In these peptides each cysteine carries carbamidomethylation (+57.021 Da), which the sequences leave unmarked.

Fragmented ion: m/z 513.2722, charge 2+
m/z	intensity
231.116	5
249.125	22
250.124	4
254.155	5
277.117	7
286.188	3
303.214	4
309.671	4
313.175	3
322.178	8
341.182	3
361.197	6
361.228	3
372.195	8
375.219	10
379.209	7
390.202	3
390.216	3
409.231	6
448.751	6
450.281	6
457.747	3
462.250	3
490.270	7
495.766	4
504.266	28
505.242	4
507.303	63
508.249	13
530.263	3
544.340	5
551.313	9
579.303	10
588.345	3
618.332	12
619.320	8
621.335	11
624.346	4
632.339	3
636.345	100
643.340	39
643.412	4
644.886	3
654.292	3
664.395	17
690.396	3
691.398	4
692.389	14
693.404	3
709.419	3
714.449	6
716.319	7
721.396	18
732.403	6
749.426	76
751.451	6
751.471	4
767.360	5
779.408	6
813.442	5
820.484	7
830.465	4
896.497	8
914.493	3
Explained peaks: a2 (249.125), y4 2+ (254.155), b2 (277.117), y2-NH3 (286.188), y2 (303.214), y5-H2O 2+ (309.671), int. GFR (361.197), b3-H2O (372.195), y6 2+ (375.219), b3 (390.202), y7 2+ (448.751), y3 (450.281), precursor-H2O 2+ (504.266), y4 (507.303), y5-H2O (618.332), y5-NH3 (619.320), y5 (636.345), y6-NH3 (732.403), y6 (749.426), y7 (896.497)
Possible sequences:
1. EFLEGFRK (confidence 99%)
Precursor error: -4.2 ppm | Intensity explained: 57% | Observed mass: 1024.530 Da | Order taken from the database: R7-K8

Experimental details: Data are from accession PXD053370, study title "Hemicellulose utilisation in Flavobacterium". Species: Flavobacterium sp. F52. The sample: strain: DSM2064 (UW101); material: whole cells; medium: minimal A medium with xyloglucan. The digest was prepared with trypsin. The experiment used Orbitrap Fusion as its mass spectrometer.